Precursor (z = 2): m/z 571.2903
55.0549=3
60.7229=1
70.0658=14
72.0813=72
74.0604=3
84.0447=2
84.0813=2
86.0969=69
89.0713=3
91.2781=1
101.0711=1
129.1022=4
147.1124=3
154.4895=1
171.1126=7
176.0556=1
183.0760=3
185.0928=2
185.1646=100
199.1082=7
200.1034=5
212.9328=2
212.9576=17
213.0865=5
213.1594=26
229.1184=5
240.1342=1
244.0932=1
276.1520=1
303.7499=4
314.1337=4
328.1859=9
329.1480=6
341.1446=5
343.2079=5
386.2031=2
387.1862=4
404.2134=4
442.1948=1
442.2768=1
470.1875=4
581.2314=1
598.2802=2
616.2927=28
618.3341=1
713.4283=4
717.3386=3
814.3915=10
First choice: VIDPTPDQEK
Match probability: 99%
Other candidates: none
PTMs: none
Calculated mass: 1140.5663 Da
Bond coverage: 7 of 9
Measured neutral mass: 1140.566 Da
Peak labels:
* 70.0658 = immonium P
* 72.0813 = immonium V
* 74.0604 = immonium T
* 84.0447 = immonium E-H2O
* 84.0813 = immonium K-NH3
* 86.0969 = immonium L/I
* 101.0711 = immonium Q
* 129.1022 = y1-H2O
* 147.1124 = y1
* 171.1126 = internal PT-CO
* 185.0928 = internal DP-CO
* 185.1646 = a2
* 199.1082 = internal PT
* 213.0865 = internal DP
* 213.1594 = b2
* 229.1184 = internal ID
* 244.0932 = internal DQ
* 276.1520 = y2
* 314.1337 = internal DPT
* 328.1859 = b3
* 341.1446 = internal PDQ
* 386.2031 = y3-H2O
* 387.1862 = y3-NH3
* 404.2134 = y3
* 442.1948 = internal TPDQ
* 470.1875 = internal PDQE
* 598.2802 = y5-H2O
* 616.2927 = y5
* 717.3386 = y6
* 814.3915 = y7

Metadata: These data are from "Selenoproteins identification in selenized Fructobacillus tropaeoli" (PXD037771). Sample organism: Fructobacillus tropaeoli. Recorded for this sample: strain: CRL 2034; material: cell-free extract; medium: MRSf; time: 24 h growth; extract: size-exclusion chromatography selenium peak fraction, trypsin digest. Enzyme used for proteolysis: trypsin. These are HCD spectra acquired on Q Exactive HF.